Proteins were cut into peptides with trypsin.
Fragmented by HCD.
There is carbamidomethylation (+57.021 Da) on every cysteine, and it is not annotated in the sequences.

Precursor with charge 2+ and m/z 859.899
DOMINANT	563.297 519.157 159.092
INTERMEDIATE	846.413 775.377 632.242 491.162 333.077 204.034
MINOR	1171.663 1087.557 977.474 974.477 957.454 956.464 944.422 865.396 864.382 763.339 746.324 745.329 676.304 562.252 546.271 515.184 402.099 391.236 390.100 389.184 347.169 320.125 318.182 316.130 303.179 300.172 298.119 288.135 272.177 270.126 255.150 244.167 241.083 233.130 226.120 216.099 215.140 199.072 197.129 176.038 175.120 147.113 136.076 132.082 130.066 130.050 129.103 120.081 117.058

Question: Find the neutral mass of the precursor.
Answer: M = (m/z − 1.00728) × 2 = 1717.783 Da.

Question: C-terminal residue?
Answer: It is arginine (R).

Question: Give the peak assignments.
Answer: immonium Y at 136.076, immonium W at 159.092, y1 at 175.120, internal WL-CO at 272.177, internal EW-CO at 288.135, internal EW-H2O at 298.119, internal WL at 300.172, y2 at 303.179, internal EW at 316.130, internal PYQ at 389.184, y4-NH3 at 546.271, y4 at 563.297, b4 at 632.242, b5 at 745.329, y6 at 775.377, y7 at 846.413, b7 at 944.422, y8-H2O at 956.464, y8-NH3 at 957.454, y8 at 974.477, y9 at 1087.557

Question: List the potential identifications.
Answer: [Carbamyl]-CEWLIQAPDPYQR
Confidence: very likely, 90%
Other possibilities: none in contention